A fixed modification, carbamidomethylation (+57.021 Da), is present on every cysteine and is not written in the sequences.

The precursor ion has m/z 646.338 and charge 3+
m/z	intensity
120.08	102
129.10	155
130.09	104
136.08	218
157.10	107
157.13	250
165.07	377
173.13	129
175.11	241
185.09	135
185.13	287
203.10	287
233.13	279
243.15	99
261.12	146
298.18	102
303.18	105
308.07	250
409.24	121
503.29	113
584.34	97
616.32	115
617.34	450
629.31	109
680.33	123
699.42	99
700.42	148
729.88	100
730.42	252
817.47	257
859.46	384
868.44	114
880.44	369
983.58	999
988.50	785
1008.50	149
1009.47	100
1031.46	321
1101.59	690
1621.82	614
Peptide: TTIYDNKLEEINTLNR
Conf.: almost certain
Chemical formula: C83H137N23O30
Theoretical neutral mass: 1935.9902 Da
Share of listed intensity explained: 45%
Backbone bonds with an ion: 9 of 15
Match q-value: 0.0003
Taxon: Trichoplusia ni
Neutral mass: 1935.992 Da
Residues the ladder does not order: D5-K7, T13-R16
Assignments: 136.08 -> Y immonium, 175.11 -> a2, 185.09 -> b2-H2O, 203.10 -> b2, 243.15 -> y4-H2O²⁺, 298.18 -> b3-H2O, 503.29 -> y4, 617.34 -> y5, 729.88 -> y12²⁺, 730.42 -> y6, 859.46 -> y7, 988.50 -> y8, 1101.59 -> y9, 1621.82 -> y13

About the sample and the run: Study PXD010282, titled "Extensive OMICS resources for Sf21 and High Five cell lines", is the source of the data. The study's record names Spodoptera frugiperda and Trichoplusia ni. The sample: strain: High Five; material: cells; extract: tryptic peptides, high pH reversed-phase prefractionated; method: MaxQuant Andromeda peak list, HCD FTMS. Enzyme: trypsin. Peaks come from MaxQuant's processed lists, in which most multiply charged fragments are given as 1+.